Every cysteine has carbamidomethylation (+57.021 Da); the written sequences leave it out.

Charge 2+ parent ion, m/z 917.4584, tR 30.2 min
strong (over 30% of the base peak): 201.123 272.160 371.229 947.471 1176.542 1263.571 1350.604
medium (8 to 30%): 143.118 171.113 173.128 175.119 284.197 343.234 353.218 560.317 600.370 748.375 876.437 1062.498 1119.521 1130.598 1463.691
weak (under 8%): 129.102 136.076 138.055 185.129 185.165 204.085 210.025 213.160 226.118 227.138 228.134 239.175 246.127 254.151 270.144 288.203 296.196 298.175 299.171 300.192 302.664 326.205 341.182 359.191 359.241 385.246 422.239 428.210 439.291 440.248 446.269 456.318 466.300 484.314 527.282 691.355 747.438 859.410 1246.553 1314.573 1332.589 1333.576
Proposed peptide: SIAVLSSGGDAQGMNSAIR [99%]
Modifications: none
Elemental formula: C74H128N24O28S
Precursor mass error: -1.5 ppm
Explained intensity: 84%
Cleavages seen: 17 of 18
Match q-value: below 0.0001
Protein: ATP-dependent 6-phosphofructokinase (EmuJ_001128600, A0A068YG69)
Protein positions: 55-73
Organism: Echinococcus multilocularis
Order not fixed by the main ion series: S1-I2
Ion assignments:
143.118	internal-AV-CO
171.113	internal-AV
173.128	a2
175.119	y1
185.129	internal-IA
185.165	internal-VL-CO
201.123	b2
213.160	internal-VL
254.151	b3-H2O
272.160	b3
284.197	internal-IAV
288.203	y2
300.192	internal-VLS
343.234	a4
353.218	b4-H2O
359.241	y3
371.229	b4
446.269	y4
456.318	a5
466.300	b5-H2O
484.314	b5
560.317	y5
691.355	y6
748.375	y7
859.410	y8-NH3
876.437	y8
947.471	y9
1062.498	y10
1119.521	y11
1176.542	y12
1246.553	y13-NH3
1263.571	y13
1332.589	y14-H2O
1333.576	y14-NH3
1350.604	y14
1463.691	y15

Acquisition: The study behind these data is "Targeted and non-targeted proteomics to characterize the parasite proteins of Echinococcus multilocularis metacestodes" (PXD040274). The sample is from Echinococcus multilocularis. Sample conditions: material: metacestode vesicle tissue; method: nanoLC C18, Q Exactive, data-dependent label-free. The peptides result from digestion with trypsin. Acquired with HCD fragmentation.